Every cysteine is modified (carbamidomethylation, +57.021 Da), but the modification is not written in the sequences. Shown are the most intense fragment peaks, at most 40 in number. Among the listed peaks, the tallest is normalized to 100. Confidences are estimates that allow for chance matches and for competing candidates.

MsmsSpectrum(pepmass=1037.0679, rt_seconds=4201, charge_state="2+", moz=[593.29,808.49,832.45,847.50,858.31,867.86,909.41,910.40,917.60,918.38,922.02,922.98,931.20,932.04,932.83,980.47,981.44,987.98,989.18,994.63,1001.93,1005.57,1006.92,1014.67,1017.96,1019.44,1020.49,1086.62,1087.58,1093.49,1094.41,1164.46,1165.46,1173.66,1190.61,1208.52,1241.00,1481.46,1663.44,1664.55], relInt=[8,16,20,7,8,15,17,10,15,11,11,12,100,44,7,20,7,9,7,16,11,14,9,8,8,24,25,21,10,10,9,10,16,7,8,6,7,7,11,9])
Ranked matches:
* VIPGLLGGSADLASSNM[+15.9949]TLLK	80%
* VLPGLLGGSADLASSNM[+15.9949]TLLK	10%
Neutral mass: 2072.121 Da
Peak identities (first sequence): 909.41 = y8 | 1093.49 = y10 | 1208.52 = y11 | 931.20 = y19²⁺ | 987.98 = y20²⁺ | 593.29 = b6 | 1164.46 = b13 | 1190.61 = y11-H2O | 922.02 = y19-H2O²⁺ | 847.50 = b10-H2O | 980.47 = y9 or b11 | 910.40 = y8+i | 1094.41 = y10+i

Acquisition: The peptides come from proteins digested with trypsin. Ion dissociation was performed by CID. Expect fragment mass errors of up to 0.5 m/z.